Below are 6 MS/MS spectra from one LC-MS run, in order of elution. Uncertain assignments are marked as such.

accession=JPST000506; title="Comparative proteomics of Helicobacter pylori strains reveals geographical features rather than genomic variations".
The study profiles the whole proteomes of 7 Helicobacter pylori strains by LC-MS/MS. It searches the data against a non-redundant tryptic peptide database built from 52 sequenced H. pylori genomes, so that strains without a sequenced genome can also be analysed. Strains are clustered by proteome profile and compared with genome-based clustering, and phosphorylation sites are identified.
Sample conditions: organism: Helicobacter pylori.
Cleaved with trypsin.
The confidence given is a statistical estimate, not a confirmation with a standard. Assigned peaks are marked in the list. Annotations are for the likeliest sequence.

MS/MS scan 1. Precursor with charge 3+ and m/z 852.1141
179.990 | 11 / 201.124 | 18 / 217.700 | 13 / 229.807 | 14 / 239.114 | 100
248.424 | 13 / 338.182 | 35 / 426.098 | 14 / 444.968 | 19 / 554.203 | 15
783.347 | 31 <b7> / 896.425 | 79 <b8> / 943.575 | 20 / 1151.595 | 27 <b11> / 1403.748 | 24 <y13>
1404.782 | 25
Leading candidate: HSEPNAFLIAAPSYGIEAQNALLK - toss-up

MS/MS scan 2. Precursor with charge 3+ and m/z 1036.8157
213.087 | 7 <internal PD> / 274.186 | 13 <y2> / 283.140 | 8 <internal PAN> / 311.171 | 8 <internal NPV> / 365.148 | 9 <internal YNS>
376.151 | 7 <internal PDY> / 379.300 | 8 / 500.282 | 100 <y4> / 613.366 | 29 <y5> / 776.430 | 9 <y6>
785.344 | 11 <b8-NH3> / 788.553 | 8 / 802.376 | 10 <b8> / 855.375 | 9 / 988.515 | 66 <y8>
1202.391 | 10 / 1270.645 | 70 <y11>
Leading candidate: GGDYNPVVNPFAYNSNEPANPDYIPEVR - very likely
Order not shown by the fragments: G1-V8, N9-E17, P18-N20, P21-D22, P25-E26, V27-R28

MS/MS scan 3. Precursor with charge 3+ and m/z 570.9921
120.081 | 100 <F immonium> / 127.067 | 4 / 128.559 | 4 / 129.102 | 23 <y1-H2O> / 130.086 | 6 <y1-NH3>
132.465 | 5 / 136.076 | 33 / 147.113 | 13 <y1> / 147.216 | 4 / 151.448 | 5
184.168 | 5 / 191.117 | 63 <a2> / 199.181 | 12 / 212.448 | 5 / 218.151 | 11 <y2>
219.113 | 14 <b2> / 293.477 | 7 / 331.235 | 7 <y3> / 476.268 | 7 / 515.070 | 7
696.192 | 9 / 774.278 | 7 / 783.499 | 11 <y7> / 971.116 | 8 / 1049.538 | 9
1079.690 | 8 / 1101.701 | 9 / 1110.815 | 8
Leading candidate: AFLLTHNMPLLELAK - very likely
Species: Helicobacter pylori; Order not shown by the fragments: A1-F2, L3-M8, P9-E12

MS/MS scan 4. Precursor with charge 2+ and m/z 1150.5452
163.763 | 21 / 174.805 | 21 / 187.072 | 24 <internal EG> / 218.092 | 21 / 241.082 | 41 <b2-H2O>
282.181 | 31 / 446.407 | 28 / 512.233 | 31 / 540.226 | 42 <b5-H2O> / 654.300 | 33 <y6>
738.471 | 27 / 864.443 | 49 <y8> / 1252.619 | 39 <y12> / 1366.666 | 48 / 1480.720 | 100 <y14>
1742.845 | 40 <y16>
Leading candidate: EEEGIYVDITTGEPLFSSADK - very likely
Species: Helicobacter pylori; Order not shown by the fragments: E1-I5, Y6-V7, D8-I9, T10-E13, P14-L15, F16-K21

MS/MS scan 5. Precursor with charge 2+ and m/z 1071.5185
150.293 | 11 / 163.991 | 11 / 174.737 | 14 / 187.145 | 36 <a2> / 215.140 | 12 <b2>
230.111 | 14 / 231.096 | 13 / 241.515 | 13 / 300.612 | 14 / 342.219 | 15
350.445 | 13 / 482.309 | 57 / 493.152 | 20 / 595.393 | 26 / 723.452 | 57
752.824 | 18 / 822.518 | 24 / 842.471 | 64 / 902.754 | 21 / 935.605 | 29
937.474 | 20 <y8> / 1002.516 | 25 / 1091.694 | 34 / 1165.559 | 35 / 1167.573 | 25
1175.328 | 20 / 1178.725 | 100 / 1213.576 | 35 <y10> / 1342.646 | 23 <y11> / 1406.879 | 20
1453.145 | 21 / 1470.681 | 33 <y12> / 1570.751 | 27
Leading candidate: TLQTEVQEFESAYQNNLK - very likely
Order not shown by the fragments: T1-L2, Q3-V6, F9-E10, S11-K18
Probable second peptide in the scan: DYNTDQNISGVLVQLPLPR [z=2] - y4 482.309, y5 595.393, y6 723.452, y7 822.518, y8 935.605, y10 1091.694, y11 1178.725

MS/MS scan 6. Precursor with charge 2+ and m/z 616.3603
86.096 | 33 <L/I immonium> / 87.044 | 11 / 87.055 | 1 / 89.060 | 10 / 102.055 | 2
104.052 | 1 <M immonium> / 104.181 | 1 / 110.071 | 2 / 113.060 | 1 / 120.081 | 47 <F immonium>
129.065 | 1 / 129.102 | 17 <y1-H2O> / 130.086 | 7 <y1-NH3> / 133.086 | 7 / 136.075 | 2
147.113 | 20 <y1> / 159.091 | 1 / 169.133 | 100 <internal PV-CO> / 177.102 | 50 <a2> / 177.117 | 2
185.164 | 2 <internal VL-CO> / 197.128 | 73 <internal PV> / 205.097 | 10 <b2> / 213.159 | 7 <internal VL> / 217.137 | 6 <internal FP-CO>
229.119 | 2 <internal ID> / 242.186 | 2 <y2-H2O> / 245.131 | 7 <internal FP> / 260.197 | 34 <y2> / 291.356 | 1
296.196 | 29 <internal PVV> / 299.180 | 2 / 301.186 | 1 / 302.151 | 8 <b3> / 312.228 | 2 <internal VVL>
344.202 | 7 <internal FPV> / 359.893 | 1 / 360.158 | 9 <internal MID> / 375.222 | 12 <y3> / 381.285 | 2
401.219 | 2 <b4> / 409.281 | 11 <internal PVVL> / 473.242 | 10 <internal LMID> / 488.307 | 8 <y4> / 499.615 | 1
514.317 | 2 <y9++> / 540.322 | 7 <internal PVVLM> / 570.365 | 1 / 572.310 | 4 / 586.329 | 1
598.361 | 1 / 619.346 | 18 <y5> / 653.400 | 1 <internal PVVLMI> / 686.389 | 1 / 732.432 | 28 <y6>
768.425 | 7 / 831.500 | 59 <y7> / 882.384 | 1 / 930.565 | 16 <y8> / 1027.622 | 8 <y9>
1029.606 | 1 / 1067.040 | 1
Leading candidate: GFPVVLMIDLK - near certain
Species: Helicobacter pylori; Order not shown by the fragments: G1-F2